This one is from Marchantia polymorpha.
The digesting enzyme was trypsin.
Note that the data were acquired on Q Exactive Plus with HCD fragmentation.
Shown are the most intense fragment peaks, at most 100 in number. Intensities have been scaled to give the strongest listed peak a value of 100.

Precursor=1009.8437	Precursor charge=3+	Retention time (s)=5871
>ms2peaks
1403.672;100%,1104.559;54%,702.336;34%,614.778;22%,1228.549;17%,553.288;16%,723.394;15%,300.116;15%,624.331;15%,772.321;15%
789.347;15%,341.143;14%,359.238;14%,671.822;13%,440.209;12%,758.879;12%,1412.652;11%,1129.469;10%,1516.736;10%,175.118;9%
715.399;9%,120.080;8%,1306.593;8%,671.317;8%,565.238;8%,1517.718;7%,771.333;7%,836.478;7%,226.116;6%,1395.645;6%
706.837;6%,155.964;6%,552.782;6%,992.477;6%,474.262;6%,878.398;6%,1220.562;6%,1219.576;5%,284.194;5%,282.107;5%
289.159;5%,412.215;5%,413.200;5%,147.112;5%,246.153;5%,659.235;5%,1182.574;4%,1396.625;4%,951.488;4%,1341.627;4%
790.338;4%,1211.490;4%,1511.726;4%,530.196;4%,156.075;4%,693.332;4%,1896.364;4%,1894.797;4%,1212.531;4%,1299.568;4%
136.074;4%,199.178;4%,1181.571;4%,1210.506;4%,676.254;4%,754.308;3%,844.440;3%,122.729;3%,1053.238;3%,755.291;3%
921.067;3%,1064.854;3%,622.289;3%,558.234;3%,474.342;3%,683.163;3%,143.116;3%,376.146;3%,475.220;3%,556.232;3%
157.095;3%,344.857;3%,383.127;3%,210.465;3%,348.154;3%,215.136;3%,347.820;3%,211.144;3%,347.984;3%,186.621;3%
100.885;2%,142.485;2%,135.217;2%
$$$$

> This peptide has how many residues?
It contains 28 residues.

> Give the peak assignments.
175.118 → y1 +R
246.153 → y2 +A
359.238 → y3 +L
474.262 → y4 +D
715.399 → y6 +QL
844.440 → y7 +E
1104.559 → y9 +PY
552.782 → y9 2+
1219.576 → y10 +D
1306.593 → y11 +S
1403.672 → y12 +P
702.336 → y12 2+
1516.736 → y13 +L
758.879 → y13 2+
676.254 → b7
789.347 → b8 +I
1129.469 → b11 +PQD
1228.549 → b12 +V
1341.627 → b13 +L
1412.652 → b14 +A
1511.726 → b15 +V
693.332 → y12-H2O 2+
383.127 → b5-NH3
530.196 → b6-NH3
659.235 → b7-NH3
771.333 → b8-H2O
772.321 → b8-NH3
1395.645 → b14-NH3
211.144 → internal IP
226.116 → internal PQ
282.107 → internal PSD-H2O
284.194 → internal VLA
300.116 → internal PSD
341.143 → internal PQD
376.146 → internal DPY
413.200 → internal LPSD
440.209 → internal PQDV
553.288 → internal PQDVL
624.331 → internal PQDVLA
120.080 → imm(F)
136.074 → imm(Y)

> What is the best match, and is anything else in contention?
GNGGNFEIPQDVLAVLPSDPYEQLDLAR
Confidence: almost certain, 99%
Also possible: n/a